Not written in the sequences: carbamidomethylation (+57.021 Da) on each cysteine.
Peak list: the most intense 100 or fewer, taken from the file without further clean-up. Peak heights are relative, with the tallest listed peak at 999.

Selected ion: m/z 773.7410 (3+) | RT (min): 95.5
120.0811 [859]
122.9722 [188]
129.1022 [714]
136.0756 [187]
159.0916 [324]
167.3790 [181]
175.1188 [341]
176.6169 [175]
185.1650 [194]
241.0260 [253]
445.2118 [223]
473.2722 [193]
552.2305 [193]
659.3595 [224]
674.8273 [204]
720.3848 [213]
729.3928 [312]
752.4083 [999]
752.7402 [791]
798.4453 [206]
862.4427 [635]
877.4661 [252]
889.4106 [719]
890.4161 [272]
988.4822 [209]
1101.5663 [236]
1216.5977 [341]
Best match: RNLDFQDVLDKLADM(+15.99)GIAIR 0.90
Chemical formula: C100H167N29O32S
Theoretical neutral mass: 2318.2053 Da
Matched intensity: 68%
Bond coverage: 6 of 19
Species: Mus musculus
Peaks accounted for: immonium F = 120.0811; y1 = 175.1188; b7++ = 445.2118; y6-NH3 = 659.3595; b12-H2O++ = 720.3848; b12++ = 729.3928; precursor-CH4SO+++ = 752.4083; precursor-CH4SO+++ M+1 = 752.7402; y8-CH4SO = 798.4453; y8 = 862.4427; b7 = 889.4106; b7 M+1 = 890.4161; b8 = 988.4822; b9 = 1101.5663; b10 = 1216.5977

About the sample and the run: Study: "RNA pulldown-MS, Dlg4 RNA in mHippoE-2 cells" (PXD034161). The origin of the sample is Mus musculus. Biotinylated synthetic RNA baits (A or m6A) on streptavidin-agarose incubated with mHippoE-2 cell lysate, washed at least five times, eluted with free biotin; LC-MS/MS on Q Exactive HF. Sample details: strain: mHippoE-2; material: hippocampal cell line lysate; extract: RNA pulldown, streptavidin-agarose, biotin elution. The protein sample was treated with trypsin for digestion. Instrument: Q Exactive HF.